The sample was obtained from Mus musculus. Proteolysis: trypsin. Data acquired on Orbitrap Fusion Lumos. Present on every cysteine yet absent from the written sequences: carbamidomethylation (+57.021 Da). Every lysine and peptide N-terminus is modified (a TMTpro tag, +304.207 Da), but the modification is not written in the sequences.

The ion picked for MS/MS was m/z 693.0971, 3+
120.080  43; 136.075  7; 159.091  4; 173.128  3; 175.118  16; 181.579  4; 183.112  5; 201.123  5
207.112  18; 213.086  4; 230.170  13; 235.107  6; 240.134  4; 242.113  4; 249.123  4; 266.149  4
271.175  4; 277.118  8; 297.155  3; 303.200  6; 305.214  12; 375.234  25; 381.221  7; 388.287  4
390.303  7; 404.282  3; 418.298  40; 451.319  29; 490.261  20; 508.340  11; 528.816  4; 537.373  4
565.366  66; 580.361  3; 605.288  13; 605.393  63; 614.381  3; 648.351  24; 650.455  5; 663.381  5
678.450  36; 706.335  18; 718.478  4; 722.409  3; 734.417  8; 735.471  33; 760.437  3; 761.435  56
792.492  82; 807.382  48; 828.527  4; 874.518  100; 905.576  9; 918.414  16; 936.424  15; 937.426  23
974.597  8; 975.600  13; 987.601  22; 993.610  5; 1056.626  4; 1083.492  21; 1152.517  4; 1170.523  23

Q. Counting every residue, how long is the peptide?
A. It contains 14 residues.

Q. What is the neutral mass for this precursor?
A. The value is 2076.269 Da, the product of (m/z − 1.00728) and 3.

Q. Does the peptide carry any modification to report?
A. None to report.

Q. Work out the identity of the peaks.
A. 451.319 = y1, 508.340 = y2, 605.393 = y3, 303.200 = y3++, 718.478 = y4, 648.351 = b3, 761.435 = b4, 874.518 = b5, 987.601 = b6, 1056.626 = b7-H2O, 305.214 = cleaved tag

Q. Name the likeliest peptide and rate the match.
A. EVDILISTALIPGK
Estimated probability: 0.99
Probably mixed in: LFIGGLSFETTDDSLR (3+), giving 175.118 = y1, 375.234 = y3, 490.261 = y4, 565.366 = b2, 605.288 = y5, 678.450 = b3, 706.335 = y6, 735.471 = b4, 792.492 = b5, 807.382 = y7, 905.576 = b6, 936.424 = y8, 1083.492 = y9, 1170.523 = y10